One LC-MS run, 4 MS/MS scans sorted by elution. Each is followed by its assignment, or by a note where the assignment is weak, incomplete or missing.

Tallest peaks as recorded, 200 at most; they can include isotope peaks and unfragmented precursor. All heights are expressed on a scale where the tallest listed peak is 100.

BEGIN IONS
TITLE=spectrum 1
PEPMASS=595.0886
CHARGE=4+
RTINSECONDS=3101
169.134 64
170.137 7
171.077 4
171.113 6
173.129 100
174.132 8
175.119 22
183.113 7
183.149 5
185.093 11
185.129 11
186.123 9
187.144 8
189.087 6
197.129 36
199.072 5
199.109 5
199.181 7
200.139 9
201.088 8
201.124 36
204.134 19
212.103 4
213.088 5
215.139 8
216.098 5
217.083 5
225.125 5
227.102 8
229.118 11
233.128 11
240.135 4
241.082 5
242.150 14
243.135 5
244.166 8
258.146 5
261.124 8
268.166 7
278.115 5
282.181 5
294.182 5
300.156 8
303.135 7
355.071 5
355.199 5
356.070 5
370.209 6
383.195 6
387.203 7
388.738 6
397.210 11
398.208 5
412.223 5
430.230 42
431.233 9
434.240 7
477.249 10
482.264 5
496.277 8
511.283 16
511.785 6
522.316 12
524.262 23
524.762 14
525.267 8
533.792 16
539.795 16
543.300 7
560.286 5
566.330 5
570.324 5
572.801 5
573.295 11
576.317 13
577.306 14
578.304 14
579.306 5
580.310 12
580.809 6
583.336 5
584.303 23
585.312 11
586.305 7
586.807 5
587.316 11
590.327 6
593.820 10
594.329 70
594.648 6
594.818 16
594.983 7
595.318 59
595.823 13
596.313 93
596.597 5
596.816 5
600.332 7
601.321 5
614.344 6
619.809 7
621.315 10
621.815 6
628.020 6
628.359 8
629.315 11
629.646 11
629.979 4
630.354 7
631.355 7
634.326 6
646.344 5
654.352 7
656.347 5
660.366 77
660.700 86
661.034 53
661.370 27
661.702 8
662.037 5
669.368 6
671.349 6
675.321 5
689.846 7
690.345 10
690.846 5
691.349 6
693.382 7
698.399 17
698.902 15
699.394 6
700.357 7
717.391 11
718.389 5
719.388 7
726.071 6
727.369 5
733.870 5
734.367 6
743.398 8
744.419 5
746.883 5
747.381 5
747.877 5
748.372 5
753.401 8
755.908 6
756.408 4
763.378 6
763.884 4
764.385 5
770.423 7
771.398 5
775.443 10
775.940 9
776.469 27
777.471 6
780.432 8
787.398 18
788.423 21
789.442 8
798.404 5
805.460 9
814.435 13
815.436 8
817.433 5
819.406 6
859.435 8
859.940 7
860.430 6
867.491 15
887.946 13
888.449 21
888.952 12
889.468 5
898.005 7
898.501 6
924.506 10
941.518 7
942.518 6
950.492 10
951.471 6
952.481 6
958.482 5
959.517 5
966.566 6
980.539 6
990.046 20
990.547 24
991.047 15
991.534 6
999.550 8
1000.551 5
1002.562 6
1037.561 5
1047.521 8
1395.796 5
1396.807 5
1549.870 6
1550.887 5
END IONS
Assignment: TVPVPSGKVDPVSLGKAEAIPEGK as its M+2 isotope (secure, 99%)
PTMs: none
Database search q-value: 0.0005
Precursor neutral mass: 2376.325 Da (M+2 peak)
Peak annotations: 173.13 a2; 174.13 a2 iso1; 183.11 b2-H2O; 186.12 y2-H2O; 201.12 b2; 204.13 y2; 240.14 internal SLG-H2O; 258.15 internal SLG; 282.18 internal AIP; 294.18 internal PVP; 370.21 internal PSGK; 397.21 internal IPEG; 412.22 y4-H2O; 430.23 y4; 431.23 y4 iso1; 482.26 b10-NH3 2+; 566.33 internal PVPSGK; 584.30 internal PSGKVD; 590.33 parent-NH3 4+; 600.33 y12 2+; 614.34 y6; 628.02 y19 3+; 628.36 y19 3+ iso1; 660.37 y20 3+; 660.70 y20 3+ iso1; 661.03 y20 3+ iso2; 661.37 y20 3+ iso3; 693.38 y21 3+; 698.40 y14 2+; 698.90 y14 2+ iso1; 717.39 b15 2+; 743.40 y7; 755.91 y15 2+; 756.41 y15 2+ iso1; 805.46 y16 2+; 814.44 y8; 815.44 y8 iso1; 898.01 y18 2+; 898.50 y18 2+ iso1; 924.51 y9-H2O; 941.52 y19 2+; 980.54 b10; 990.05 y20 2+; 990.55 y20 2+ iso1; 991.05 y20 2+ iso2; 999.55 y10; 1000.55 y10 iso1; 1395.80 y14; 1396.81 y14 iso1

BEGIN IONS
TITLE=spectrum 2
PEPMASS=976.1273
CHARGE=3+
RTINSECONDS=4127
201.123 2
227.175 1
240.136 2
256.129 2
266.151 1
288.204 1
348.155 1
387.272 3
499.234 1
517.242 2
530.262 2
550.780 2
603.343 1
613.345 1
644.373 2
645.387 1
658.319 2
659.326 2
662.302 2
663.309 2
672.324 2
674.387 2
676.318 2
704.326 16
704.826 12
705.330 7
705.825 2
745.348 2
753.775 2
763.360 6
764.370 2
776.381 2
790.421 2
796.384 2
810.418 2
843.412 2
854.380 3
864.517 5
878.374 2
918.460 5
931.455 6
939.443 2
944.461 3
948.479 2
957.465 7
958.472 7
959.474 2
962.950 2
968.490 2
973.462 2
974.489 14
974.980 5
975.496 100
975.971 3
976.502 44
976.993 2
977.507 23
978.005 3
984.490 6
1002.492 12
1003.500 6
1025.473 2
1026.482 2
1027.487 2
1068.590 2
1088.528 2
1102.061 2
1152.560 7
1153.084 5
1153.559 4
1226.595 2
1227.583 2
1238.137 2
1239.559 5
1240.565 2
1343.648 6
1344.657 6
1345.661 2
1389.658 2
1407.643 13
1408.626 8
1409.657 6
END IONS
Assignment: SPYSLGASPAAPAFGGSPASSM[Oxidation]EDASEVIR as its M+1 isotope (probable, 90%)
PTMs: oxidation on M22
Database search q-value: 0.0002
Precursor neutral mass: 2925.360 Da (M+1 peak)
Peak annotations: 201.12 internal SL; 240.14 internal PAA; 256.13 internal ASP; 288.20 y2; 348.16 b3; 387.27 y3; 517.24 internal PAFGGS; 530.26 b5-H2O; 603.34 y5; 658.32 b7-H2O; 659.33 b7-H2O iso1; 672.32 y13-CH4SO 2+; 674.39 y6; 676.32 b7; 704.33 y13 2+; 704.83 y13 2+ iso1; 705.33 y13 2+ iso2; 745.35 b8-H2O; 763.36 b8; 764.37 b8 iso1; 918.46 y8; 931.46 b10; 974.49 a11; 975.50 a11 iso1; 976.50 a11 iso2; 977.51 a11 iso3; 984.49 b11-H2O; 1002.49 b11; 1003.50 b11 iso1; 1088.53 y10-CH4SO; 1152.56 b13-H2O; 1153.56 b13-H2O iso1; 1239.56 y11; 1240.57 y11 iso1; 1343.65 y13-CH4SO; 1344.66 y13-CH4SO iso1; 1345.66 y13-CH4SO iso2; 1389.66 y13-H2O; 1407.64 y13

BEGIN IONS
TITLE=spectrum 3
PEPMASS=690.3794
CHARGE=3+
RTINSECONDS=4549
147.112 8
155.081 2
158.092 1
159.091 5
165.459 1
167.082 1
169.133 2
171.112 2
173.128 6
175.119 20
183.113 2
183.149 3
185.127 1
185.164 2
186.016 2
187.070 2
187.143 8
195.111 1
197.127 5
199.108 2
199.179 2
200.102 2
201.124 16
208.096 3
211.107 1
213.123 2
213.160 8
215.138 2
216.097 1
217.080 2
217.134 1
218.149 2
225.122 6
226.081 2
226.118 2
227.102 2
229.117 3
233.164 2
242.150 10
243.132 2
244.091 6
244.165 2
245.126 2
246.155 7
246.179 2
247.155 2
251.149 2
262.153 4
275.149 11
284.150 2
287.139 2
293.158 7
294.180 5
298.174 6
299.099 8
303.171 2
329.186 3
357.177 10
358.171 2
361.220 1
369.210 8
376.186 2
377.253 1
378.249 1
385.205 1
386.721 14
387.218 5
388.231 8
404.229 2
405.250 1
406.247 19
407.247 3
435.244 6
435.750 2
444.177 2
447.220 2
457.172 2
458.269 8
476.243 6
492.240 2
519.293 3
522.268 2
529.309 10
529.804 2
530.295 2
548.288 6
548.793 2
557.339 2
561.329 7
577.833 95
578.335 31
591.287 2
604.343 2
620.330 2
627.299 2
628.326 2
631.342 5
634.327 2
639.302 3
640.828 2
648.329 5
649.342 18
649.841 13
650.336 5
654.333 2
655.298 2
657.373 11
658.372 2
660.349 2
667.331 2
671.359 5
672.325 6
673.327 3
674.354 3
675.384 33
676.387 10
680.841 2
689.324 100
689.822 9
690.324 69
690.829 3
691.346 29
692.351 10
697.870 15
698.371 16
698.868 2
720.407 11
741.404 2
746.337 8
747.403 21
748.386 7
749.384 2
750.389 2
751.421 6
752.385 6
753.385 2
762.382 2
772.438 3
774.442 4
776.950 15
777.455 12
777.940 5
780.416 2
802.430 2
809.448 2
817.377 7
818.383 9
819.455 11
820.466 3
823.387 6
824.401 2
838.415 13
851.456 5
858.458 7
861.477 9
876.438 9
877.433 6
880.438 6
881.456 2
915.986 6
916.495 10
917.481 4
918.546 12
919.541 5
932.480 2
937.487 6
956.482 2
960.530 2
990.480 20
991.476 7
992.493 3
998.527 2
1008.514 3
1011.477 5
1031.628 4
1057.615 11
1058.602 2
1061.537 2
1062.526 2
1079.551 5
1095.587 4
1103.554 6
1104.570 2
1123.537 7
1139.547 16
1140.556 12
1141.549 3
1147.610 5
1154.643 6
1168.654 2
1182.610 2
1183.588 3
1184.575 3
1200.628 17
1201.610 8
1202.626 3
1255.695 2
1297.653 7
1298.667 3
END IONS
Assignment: [Acetyl]-LHLPTAPPPLNEGESLVSR (favoured, 80%)
Precursor neutral mass: 2068.116 Da
Peak annotations: 158.09 y1-NH3; 175.12 y1; 245.13 y2-NH3; 262.15 y2; 275.15 b2-H2O; 293.16 b2; 329.19 b6-H2O 2+; 357.18 internal LNE; 361.22 y3; 378.25 a3; 386.72 b7 2+; 388.23 b3-H2O; 405.25 internal PPPL; 406.25 b3; 407.25 b3 iso1; 435.24 b8 2+; 435.75 b8 2+ iso1; 519.29 internal PPPLN; 561.33 y5; 604.34 b5; 640.83 y12-NH3 2+; 649.34 y12 2+; 649.84 y12 2+ iso1; 657.37 b6-H2O; 658.37 b6-H2O iso1; 675.38 b6; 676.39 b6 iso1; 697.87 y13 2+; 698.37 y13 2+ iso1; 698.87 y13 2+ iso2; 747.40 y7; 772.44 b7; 876.44 y8; 990.48 y9; 991.48 y9 iso1; 1103.55 y10; 1182.61 y11-H2O; 1183.59 y11-NH3; 1200.63 y11; 1297.65 y12; 1298.67 y12 iso1

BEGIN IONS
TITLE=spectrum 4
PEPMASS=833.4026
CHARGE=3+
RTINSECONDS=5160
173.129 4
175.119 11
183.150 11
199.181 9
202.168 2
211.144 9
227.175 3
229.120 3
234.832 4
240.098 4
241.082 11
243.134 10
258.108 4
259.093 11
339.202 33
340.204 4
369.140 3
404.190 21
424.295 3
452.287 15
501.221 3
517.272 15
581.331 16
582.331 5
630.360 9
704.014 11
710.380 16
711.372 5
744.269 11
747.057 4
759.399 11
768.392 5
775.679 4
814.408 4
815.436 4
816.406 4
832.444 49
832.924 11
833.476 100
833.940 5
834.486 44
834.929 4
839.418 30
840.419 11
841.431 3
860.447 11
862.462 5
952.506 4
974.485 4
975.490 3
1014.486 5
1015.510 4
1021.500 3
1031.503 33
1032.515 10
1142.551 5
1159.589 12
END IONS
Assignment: [Delta:H(2)C(2)]-IAQLEEELEEEQGNTELINDR (probable, 90%)
PTMs: an acetaldehyde adduct on the N-terminus
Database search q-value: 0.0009
Precursor neutral mass: 2497.186 Da
Peak annotations: 175.12 y1; 183.15 a2; 199.18 internal LI-CO; 211.14 b2; 227.18 internal LI; 240.10 internal EQ-H2O; 241.08 internal EE-H2O; 243.13 internal LE; 258.11 internal EQ; 259.09 internal EE; 339.20 b3; 340.20 b3 iso1; 404.19 y3; 424.30 a4; 452.29 b4; 501.22 internal LEEE; 517.27 y4; 581.33 b5; 582.33 b5 iso1; 630.36 y5; 710.38 b6; 759.40 y6; 839.42 b7; 840.42 b7 iso1; 860.45 y7; 952.51 b8; 974.49 y8; 975.49 y8 iso1; 1014.49 y9-NH3; 1031.50 y9; 1032.52 y9 iso1; 1142.55 y10-NH3; 1159.59 y10

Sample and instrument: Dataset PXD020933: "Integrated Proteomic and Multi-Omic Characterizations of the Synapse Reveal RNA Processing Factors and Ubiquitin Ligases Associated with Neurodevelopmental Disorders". The study's record names Homo sapiens and Mus musculus. The study maps the composition of the excitatory synapse by proteomics of postsynaptic density (PSD) preparations from human iPSC-derived induced neurons and third-trimester fetal human cortex. It also maps the interactors of the neurodevelopmental disorder proteins CUL3 and DDX3X by immunoprecipitation from adult mouse cortex, with IgG as control. Recorded for this sample: strain: hiPSC-derived induced neurons; material: induced neurons; time: 3 weeks; extract: postsynaptic density fraction. Digestion: trypsin. MS/MS on Q Exactive, fragmentation by HCD.